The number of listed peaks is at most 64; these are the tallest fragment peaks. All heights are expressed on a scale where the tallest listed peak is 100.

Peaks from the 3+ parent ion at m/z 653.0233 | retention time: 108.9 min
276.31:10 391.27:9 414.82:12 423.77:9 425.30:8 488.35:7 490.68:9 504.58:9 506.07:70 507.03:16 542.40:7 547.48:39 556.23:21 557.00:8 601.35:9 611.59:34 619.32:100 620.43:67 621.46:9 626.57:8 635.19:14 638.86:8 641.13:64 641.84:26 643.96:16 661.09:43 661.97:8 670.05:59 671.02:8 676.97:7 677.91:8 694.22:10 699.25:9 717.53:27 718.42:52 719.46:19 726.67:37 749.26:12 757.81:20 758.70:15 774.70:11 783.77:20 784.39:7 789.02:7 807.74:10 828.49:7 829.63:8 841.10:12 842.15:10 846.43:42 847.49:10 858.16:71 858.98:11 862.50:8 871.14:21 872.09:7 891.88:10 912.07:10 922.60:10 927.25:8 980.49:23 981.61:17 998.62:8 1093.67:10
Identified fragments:
276.31  y2
391.27  y3
506.07  y4
619.32  y5
718.42  y6
846.43  y7
423.77  y7++
694.22  y12++
757.81  y13++
807.74  y14++
858.16  y15++
699.25  b6
998.62  b9
556.23  b10++
670.05  b12++
726.67  b13++
784.39  b14++
891.88  b16++
488.35  y4-H2O
828.49  y7-H2O
425.30  b4-H2O
1093.67  b10-H2O
547.48  b10-H2O++
611.59  b11-H2O++
661.09  b12-H2O++
717.53  b13-H2O++
601.35  y10++ or y5-H2O
507.03  y4 isotope
719.46  y6 isotope
847.49  y7 isotope
Top hit: EITVQKGELLQVLDDTR (prob. 99%)
Chemical formula: C84H145N23O30; Precursor error: -2.4 ppm; Explained intensity: 61%; Bonds covered: 13 of 16

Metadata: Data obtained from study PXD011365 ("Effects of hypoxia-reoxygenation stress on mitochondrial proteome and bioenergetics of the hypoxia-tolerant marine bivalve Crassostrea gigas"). Species: Magallana gigas. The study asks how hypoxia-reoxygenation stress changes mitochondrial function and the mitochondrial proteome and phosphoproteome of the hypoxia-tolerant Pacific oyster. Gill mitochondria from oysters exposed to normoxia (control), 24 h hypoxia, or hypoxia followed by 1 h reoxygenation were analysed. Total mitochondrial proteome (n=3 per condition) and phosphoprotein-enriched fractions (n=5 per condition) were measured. The peptides result from digestion with trypsin. The fragmentation method was CID. The fragment scans are low resolution (about ±0.5 m/z).